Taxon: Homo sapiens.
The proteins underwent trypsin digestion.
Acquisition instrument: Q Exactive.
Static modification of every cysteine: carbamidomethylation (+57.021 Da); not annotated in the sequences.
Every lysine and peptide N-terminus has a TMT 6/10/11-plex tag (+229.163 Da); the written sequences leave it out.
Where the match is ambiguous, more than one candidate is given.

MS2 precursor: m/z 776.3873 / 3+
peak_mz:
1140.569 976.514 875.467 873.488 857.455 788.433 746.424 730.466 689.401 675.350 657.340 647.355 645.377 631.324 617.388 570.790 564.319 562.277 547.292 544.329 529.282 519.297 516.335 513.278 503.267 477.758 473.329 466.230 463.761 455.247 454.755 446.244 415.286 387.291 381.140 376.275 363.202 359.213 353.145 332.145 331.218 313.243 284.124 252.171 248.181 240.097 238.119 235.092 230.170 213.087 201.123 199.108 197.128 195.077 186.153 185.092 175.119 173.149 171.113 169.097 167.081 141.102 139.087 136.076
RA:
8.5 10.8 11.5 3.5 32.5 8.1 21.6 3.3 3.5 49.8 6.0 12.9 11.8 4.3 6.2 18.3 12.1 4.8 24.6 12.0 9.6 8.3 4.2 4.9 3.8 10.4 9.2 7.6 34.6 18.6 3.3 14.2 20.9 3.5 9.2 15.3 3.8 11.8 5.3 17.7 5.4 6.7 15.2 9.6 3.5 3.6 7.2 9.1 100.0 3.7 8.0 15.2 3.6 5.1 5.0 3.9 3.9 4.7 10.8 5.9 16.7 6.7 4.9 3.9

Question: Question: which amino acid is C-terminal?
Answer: Residue: aspartate (D).

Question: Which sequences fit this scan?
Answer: {"ESTQLS[Phospho]PADLTEGKPTD": "99%"}

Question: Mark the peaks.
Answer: 230.170 [tag ion], 235.092 [y2], 284.124 [internal PAD], 331.218 [a1], 332.145 [y3], 359.213 [b1], 446.244 [b2], 519.297 [a3], 529.282 [b3-H2O], 544.329 [internal EGK], 547.292 [b3], 645.377 [internal TEGK], 647.355 [a4], 657.340 [b4-H2O], 675.350 [b4], 689.401 [y4], 746.424 [y5], 788.433 [b5], 857.455 [b6-H3PO4], 875.467 [y6], 976.514 [y7], 1140.569 [b9-H3PO4]

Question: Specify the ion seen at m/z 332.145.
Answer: m/z 332.145 is due to y3, that is, the last 3 residues (PTD), charge 1+.

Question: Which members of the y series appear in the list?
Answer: y2, y3, y4, y5, y6 and y7.

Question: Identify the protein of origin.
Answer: RNA cytosine C(5)-methyltransferase NSUN2 (NSUN2, Q08J23), residues 451 to 467.

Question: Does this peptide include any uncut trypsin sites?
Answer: None were missed.